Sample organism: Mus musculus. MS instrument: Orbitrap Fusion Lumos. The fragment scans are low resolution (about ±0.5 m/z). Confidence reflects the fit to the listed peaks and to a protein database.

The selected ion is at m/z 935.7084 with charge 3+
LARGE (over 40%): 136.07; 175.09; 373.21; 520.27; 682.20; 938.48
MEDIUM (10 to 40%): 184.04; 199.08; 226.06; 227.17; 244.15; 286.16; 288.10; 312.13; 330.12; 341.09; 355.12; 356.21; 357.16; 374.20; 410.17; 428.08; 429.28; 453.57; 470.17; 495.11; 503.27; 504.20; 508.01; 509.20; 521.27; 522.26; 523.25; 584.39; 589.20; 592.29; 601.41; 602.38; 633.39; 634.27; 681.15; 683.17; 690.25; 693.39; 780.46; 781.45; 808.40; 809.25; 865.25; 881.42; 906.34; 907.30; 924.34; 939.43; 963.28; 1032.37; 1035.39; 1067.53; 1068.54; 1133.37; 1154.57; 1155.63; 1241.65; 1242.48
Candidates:
* [-17.0265]-QGS[+79.9663]RES[+79.9663]TDGSTNSNSSEGTFIFPTR (75%)
Neutral mass: 2804.103 Da
Fragment assignments: y4 at 520.27, y3 at 373.21, b12(2+) at 682.20, y8 at 938.48, y1 at 175.09, y8 isotope at 939.43, y6 at 780.46, y5 at 633.39, y3-NH3 at 356.21, y4 isotope at 521.27, y9 at 1067.53, y10 at 1154.57, y7 at 881.42, y9 isotope at 1068.54, y11 at 1241.65, b8-H3PO4 at 906.34, y3 isotope at 374.20, b6-H3PO4 at 690.25, b9-H3PO4 or b18(2+) at 963.28, y10 isotope at 1155.63, y11 isotope at 1242.48, b5-H3PO4 at 523.25, y4-NH3 at 503.27, y6 isotope at 781.45, b8-H3PO4(2+) at 453.57, y5 isotope at 634.27